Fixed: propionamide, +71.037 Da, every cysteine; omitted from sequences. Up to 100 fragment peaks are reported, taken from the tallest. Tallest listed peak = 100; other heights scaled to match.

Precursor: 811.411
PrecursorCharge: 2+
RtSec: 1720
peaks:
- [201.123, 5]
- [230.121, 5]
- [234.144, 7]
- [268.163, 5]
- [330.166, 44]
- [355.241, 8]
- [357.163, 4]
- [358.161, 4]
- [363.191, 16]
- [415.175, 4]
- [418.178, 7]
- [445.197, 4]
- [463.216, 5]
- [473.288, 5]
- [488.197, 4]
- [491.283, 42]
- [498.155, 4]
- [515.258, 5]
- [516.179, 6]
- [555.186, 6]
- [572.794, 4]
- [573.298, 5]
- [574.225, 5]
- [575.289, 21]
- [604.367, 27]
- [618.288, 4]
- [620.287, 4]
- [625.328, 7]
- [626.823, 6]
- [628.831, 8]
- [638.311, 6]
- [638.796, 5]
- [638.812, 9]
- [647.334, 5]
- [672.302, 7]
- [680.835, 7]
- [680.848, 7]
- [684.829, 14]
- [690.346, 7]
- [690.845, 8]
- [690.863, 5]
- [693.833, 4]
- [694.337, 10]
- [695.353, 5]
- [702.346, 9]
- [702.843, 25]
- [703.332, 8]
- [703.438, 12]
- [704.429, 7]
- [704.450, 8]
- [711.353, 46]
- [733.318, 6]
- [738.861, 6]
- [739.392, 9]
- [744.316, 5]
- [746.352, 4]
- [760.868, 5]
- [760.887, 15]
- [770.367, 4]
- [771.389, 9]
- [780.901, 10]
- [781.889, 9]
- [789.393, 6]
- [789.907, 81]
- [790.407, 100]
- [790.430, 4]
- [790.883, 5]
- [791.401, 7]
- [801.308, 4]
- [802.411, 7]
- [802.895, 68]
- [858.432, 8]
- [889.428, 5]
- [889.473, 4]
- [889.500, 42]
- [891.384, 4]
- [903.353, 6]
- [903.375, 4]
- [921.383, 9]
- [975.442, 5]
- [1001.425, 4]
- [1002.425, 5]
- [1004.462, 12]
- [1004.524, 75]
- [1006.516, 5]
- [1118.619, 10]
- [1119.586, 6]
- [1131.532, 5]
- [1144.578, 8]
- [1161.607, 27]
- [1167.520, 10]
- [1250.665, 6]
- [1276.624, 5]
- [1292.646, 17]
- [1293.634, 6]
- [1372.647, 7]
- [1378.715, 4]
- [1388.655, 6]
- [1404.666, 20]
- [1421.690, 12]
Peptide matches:
1) TVEMR[Deamidated]DGEVIKESK	fairly high
Modified residues: citrullination on R5; Theoretical neutral mass: 1620.8029 Da; Matched intensity: 48%; Bond coverage: 11 of 13; Protein match: Glial fibrillary acidic protein (GFAP, P14136); Position in protein: 412-425; Species: Homo sapiens
Fragment ions: 201.123 (b2), 234.144 (y2), 330.166 (b3), 363.191 (y3), 418.178 (internal EMR[Deamidated]), 491.283 (y4), 572.794 (y10-NH3 2+), 573.298 (y10-NH3 2+ M+1), 604.367 (y5), 618.288 (b5), 638.311 (y11-NH3 2+), 702.346 (y12-H2O 2+), 702.843 (y12-NH3 2+), 703.438 (y6), 711.353 (y12 2+), 733.318 (b6), 760.887 (y13 2+), 802.411 (prec-H2O 2+), 802.895 (prec-NH3 2+), 889.500 (y8), 1001.425 (b9-NH3), 1004.524 (y9), 1131.532 (b10), 1144.578 (y10-NH3), 1161.607 (y10), 1292.646 (y11), 1388.655 (b12), 1404.666 (y12-NH3), 1421.690 (y12)

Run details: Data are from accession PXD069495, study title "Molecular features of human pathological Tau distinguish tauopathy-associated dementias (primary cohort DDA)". Material from Homo sapiens was analysed. Conditions of this sample: material: cerebral cortex; clinical group: Alzheimer disease; extract: sarkosyl-insoluble fraction. Peptides were generated by digestion with trypsin. Spectra were acquired on timsTOF Pro.